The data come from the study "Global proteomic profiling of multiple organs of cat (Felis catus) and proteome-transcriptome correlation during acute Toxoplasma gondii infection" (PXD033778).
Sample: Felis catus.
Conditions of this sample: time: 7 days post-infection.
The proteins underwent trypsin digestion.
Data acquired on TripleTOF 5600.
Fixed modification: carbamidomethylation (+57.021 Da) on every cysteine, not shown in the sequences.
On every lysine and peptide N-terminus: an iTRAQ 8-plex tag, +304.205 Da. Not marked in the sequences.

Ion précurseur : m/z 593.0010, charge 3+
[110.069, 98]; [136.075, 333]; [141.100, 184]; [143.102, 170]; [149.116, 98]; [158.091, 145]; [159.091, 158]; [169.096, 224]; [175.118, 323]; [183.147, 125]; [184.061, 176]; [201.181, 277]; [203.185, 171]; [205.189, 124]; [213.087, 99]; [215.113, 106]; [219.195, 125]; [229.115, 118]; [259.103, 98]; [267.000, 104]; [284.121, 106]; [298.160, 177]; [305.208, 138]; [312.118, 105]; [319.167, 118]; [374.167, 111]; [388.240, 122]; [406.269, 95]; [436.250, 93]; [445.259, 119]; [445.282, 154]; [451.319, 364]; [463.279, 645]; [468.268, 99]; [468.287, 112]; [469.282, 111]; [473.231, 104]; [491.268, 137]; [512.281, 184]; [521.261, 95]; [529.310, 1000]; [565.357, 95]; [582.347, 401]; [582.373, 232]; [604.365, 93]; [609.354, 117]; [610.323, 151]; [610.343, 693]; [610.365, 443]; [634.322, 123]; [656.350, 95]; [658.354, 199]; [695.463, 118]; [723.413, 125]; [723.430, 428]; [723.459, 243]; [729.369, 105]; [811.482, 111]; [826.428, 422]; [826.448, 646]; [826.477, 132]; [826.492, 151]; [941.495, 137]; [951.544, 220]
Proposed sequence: TGFLIDPAEPLSGR [very strong, 99%]
Mods: only the fixed ones
Formula: C73[13C]7H129N20[15N]O24
Monoisotopic mass: 1775.9725 Da
Bonds covered: 8 of 13
Observed mass: 1775.981 Da
Labelled peaks: [(529.310, "y5"), (610.343, "b3"), (826.448, "y8"), (463.279, "b2"), (723.430, "b4"), (582.347, "a3"), (175.118, "y1"), (951.544, "b6"), (658.354, "y6"), (512.281, "y5-NH3"), (158.091, "y1-NH3"), (319.167, "y3"), (215.113, "y2-NH3"), (284.121, "int DPA")]